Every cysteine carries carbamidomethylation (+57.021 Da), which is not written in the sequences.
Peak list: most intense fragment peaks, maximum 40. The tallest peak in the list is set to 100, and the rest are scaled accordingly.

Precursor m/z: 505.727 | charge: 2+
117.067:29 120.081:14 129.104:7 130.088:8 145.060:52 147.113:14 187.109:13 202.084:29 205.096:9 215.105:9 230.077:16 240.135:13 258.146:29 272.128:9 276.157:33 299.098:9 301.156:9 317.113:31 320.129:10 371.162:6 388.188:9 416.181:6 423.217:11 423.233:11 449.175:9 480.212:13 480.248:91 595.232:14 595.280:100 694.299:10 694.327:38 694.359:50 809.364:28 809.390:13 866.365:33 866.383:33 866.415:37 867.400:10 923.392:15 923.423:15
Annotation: 147.113 is y1, 276.157 is y2, 423.217 is y3, 480.248 is y4, 595.280 is y5, 694.327 is y6, 809.364 is y7, 866.383 is y8, 923.423 is y9, 145.060 is b2, 202.084 is b3, 317.113 is b4, 416.181 is b5, 129.104 is y1-H2O, 130.088 is y1-NH3, 258.146 is y2-H2O, 299.098 is b4-H2O, 117.067 is a2, 388.188 is a5, 187.109 is internal DV-CO, 205.096 is internal GF, 215.105 is internal DV, 230.077 is internal GGD, 272.128 is internal GDV, 320.129 is internal DGF, 449.175 is internal DGFE, 120.081 is immonium F, 867.400 is y8 isotope
Ranking: {"SGGDVDGFEK": "99%"}
Mods: none | Formula: C42H63N11O18 | Calculated mass: 1009.4353 Da | Explained intensity: 75% | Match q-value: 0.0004 | From protein: Small Cell adhesion glycoprotein homolog (smagp.L, A0A1L8HI84) | Position in protein: 18-27 | Order taken from the database: none

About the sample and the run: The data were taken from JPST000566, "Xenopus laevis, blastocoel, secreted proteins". Sample species: Xenopus laevis. Digestion of the proteins employed trypsin.